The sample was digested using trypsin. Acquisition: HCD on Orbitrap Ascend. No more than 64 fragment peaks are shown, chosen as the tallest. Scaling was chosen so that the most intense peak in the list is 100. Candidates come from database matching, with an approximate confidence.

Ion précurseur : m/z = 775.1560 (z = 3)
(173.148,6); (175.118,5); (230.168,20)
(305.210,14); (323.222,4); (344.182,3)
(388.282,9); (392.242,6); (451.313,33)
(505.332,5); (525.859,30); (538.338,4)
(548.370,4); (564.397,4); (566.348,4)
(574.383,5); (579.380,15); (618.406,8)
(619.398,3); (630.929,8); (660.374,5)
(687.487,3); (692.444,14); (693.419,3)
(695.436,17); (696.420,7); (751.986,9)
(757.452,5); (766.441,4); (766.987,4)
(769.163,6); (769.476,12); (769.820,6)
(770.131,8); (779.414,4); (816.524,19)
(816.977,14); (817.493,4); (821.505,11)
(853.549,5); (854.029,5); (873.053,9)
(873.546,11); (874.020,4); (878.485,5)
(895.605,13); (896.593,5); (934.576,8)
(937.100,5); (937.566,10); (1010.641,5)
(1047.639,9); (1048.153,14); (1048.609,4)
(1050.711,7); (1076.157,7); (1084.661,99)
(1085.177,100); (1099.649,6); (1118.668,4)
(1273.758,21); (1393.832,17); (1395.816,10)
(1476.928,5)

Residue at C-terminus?
K, that is, lysine.

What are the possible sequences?
(tmtpro)-SLLK(tmtpro)PLELELQK(tmtpro), 99%

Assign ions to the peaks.
whole tag (305.21) | b1 (392.24) | y1 (451.31) | b2 (505.33) | b4 2+ (525.86) | b5 2+ (574.38) | y2 (579.38) | b3 (618.41) | b6 2+ (630.93) | b7 2+ (695.44) | b8 2+ (751.99) | parent-H2O 3+ (769.16) | parent-NH3 3+ (769.48) | b9 2+ (816.52) | y4 (821.51) | y9 2+ (853.55) | b10 2+ (873.05) | y5 (934.58) | b11 2+ (937.10) | b4 (1050.71) | y8 (1273.76)

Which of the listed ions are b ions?
b1, b2, b3, b4, b5, b6, b7, b8, b9, b10 and b11.

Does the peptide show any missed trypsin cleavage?
No, none.

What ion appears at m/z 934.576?
The peak at m/z 934.576 comes from y5, that is, the last 5 residues (LELQK), charge 1+.

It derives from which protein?
Glucoside xylosyltransferase 1 (GXYLT1, Q4G148, Homo sapiens), residues 397 to 408; number of other genes with the same peptide: 1.